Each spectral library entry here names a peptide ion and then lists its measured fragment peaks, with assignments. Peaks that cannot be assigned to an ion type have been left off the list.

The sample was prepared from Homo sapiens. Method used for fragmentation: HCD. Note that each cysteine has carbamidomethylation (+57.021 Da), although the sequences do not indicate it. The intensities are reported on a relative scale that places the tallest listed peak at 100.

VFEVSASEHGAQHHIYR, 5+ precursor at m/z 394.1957
110.071 68 imm(H)
120.081 100 imm(F)
136.075 8 imm(Y)
175.118 19 y1
219.148 64 a2
247.143 65 b2
294.665 66 y4^2
336.131 7 int SEH-H2O
338.181 28 y2
348.190 24 a3
354.139 7 int SEH
363.194 14 y5^2
373.523 49 y9^3
376.185 58 b3
416.539 10 y10^3
445.548 66 y11^3
451.264 60 y3
469.227 60 y12^3
469.561 60 y12^3+i
475.255 10 b4
491.253 66 y8^2
498.237 28 y13^3
498.572 32 y13^3+i
559.782 54 y9^2
588.323 59 y4
615.297 6 y10-H2O^2
624.305 8 y10^2
667.819 25 y11^2
725.381 16 y5
981.497 16 y8
Confidence: 0.99

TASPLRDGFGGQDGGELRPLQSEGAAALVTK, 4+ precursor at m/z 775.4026
101.071 21 imm(Q)
120.081 9 imm(F)
129.066 4 int GA
129.102 9 y1-H2O
130.086 3 y1-NH3
145.097 83 a2
147.113 9 y1
159.076 4 int AS
173.092 80 b2
186.088 5 int GQ
217.081 3 int SE
230.150 4 y2-H2O
248.160 21 y2
260.124 27 b3
274.104 4 int SEG
347.229 9 y3
460.312 6 y4
464.735 5 b9-NH3^2
531.352 6 y5
585.283 5 b12-H2O^2
602.390 8 y6
642.801 4 b13-H2O^2
673.424 4 y7
720.914 7 y14^2
730.447 21 y8
741.377 5 b7
770.894 3 precursor-H2O^4
771.157 9 precursor-NH3^4
777.457 14 y15^2
777.956 16 y15^2+i
841.969 5 y16^2
842.475 7 y9-NH3
859.486 4 y9
870.490 17 y17^2
870.986 19 y17^2+i
898.997 48 y18^2
928.469 5 b9-NH3
945.481 11 b9
946.511 15 y10
947.169 38 y28^3
947.498 76 y19-H2O^2
956.511 51 y19^2
976.182 50 y29^3
976.508 100 y29^3+i
999.846 4 y30^3
1000.187 9 y30^3+i
1002.500 6 b10
1013.017 4 b20^2
1020.539 5 y20^2
1041.520 3 b11-H2O
1059.523 11 b11
1077.050 4 b21^2
1077.551 7 y22^2
1187.572 5 b12
Confidence: 0.99

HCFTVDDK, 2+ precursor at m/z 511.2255
110.072 100 imm(H)
120.081 3 imm(F)
129.103 43 y1-H2O
130.087 24 y1-NH3
133.043 3 imm(C(cam))
147.113 32 y1
173.129 2 int TV-CO
201.124 4 int TV
244.130 23 y2-H2O
245.114 7 y2-NH3
249.124 3 int FT
262.140 58 y2
270.102 6 a2
280.112 9 int CF-CO
298.097 47 b2
308.107 10 int CF
359.157 3 y3-H2O
377.167 19 y3
391.144 11 int CFT-H2O
409.155 12 int CFT
427.155 10 b3-H2O
445.165 8 b3
463.220 2 int FTVD
476.235 10 y4
502.220 3 precursor-H2O^2
528.202 13 b4-H2O
546.214 7 b4
577.282 10 y5
617.285 3 a5
627.272 5 b5-H2O
645.280 5 b5
706.340 2 y6-H2O
724.352 19 y6
742.295 4 b6-H2O
760.308 21 b6
866.372 3 y7-H2O
867.360 3 y7-NH3
875.336 7 b7
884.383 28 y7
Confidence: 0.99

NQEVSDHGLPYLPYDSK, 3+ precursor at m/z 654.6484
101.072 4 imm(Q)
102.056 5 imm(E)
110.072 22 imm(H)
129.103 17 y1-H2O
130.086 7 y1-NH3
136.076 13 imm(Y)
147.113 15 y1
201.124 6 int EV-CO
216.135 3 y2-H2O
226.083 17 b2-NH3
229.119 3 int EV
233.129 15 int PY-CO
234.145 25 y2
243.109 17 b2
261.124 17 int PY
305.148 5 y5^2
349.172 12 y3
355.125 3 b3-NH3
372.151 8 b3
374.208 8 int LPY
376.151 18 int PYD
397.147 4 int SDHG
463.182 7 int PYDS
489.236 3 int LPYD
491.749 11 y8^2
512.236 7 y4
591.278 10 y5-H2O
609.289 100 y5
645.331 4 y11^2
722.372 21 y6
746.360 4 y13^2
749.349 5 int PYLPYD
795.892 8 y14^2
851.412 3 y15-H2O^2
851.910 4 y15-NH3^2
860.416 6 y15^2
860.915 7 y15^2+i
885.436 8 y7
952.453 4 a9
963.417 4 b9-NH3
980.444 12 b9
982.490 50 y8
1152.597 5 y10
1240.566 4 b11
Confidence: 0.99